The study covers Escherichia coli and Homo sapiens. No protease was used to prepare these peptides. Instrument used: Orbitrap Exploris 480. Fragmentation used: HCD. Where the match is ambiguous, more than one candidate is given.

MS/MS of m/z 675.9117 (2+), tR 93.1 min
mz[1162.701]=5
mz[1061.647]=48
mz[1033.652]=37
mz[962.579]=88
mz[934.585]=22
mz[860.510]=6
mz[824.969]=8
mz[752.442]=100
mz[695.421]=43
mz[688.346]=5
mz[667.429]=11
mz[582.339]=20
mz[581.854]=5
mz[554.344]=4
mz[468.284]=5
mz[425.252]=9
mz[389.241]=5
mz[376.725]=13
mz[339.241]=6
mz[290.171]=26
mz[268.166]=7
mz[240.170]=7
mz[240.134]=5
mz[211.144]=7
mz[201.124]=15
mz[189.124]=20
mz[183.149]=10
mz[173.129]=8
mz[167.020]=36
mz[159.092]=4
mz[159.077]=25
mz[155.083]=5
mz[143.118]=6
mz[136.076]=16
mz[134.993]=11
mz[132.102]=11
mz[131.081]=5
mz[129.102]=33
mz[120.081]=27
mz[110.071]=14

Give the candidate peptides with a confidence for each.
(+42.01)-AVARAALGPLVTGL 99%

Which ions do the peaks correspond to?
y1	132.10
y2	189.12
y3	290.17
y4	389.24
b6	582.34
b7	695.42
b8	752.44
b8^2	376.73
b9^2	425.25
b10	962.58
b11	1061.65
b12	1162.70
b12^2	581.85
a6	554.34
a7	667.43
a10	934.59
a11	1033.65
int. TG-CO	131.08
int. GP	155.08
int. TG	159.08
int. VT-CO	173.13
int. PL-CO	183.15
int. VT	201.12
int. PL	211.14
int. LGP	268.17
int. PLVTG	468.28